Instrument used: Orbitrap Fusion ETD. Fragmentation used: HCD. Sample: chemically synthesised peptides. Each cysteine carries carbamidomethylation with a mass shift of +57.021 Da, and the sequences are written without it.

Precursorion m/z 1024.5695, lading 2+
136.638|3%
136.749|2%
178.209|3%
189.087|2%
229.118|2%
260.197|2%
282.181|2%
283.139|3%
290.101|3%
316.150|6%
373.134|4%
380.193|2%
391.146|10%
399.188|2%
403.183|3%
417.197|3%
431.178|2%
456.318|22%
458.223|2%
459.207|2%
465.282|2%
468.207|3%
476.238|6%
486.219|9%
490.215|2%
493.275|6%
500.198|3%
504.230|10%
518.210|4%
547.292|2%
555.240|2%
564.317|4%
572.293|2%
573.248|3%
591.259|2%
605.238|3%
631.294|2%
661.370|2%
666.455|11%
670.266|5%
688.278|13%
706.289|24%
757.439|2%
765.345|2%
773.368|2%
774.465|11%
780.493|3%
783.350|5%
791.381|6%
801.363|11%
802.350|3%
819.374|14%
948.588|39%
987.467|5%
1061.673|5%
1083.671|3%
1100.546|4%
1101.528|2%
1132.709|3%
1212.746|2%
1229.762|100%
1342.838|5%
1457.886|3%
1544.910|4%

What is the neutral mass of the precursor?
2047.124 Da, which is the difference m/z − 1.00728 multiplied by 2.

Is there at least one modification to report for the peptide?
No reportable modification.

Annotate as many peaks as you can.
260.20 = y2; 456.32 = y4; 666.46 = y6; 780.49 = y7; 948.59 = y9; 1061.67 = y10; 1132.71 = y11; 1229.76 = y12; 1342.84 = y13; 1544.91 = y15; 391.15 = b4; 504.23 = b5; 591.26 = b6; 706.29 = b7; 819.37 = b8; 987.47 = b10; 1100.55 = b11; 1212.75 = y12-NH3; 373.13 = b4-H2O; 486.22 = b5-H2O; 573.25 = b6-H2O; 688.28 = b7-H2O; 801.36 = b8-H2O; 476.24 = a5; 791.38 = a8; 189.09 = ST internal; 229.12 = DL internal; 282.18 = IPA internal; 283.14 = PAN internal; 316.15 = DLS internal; 380.19 = PANP internal; 417.20 = STDL internal; 431.18 = DLSD internal; 493.28 = PANPI internal; 564.32 = PALPAN internal

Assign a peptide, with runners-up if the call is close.
SSTDLSDIPALPANPIPVIK
Chance of being right: 0.99

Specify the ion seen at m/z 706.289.
The peak at m/z 706.289 comes from b7, that is, the first 7 residues (SSTDLSD), charge 1+.

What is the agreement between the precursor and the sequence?
m/z calculated: 1024.5673. Resulting error: +2.1 ppm.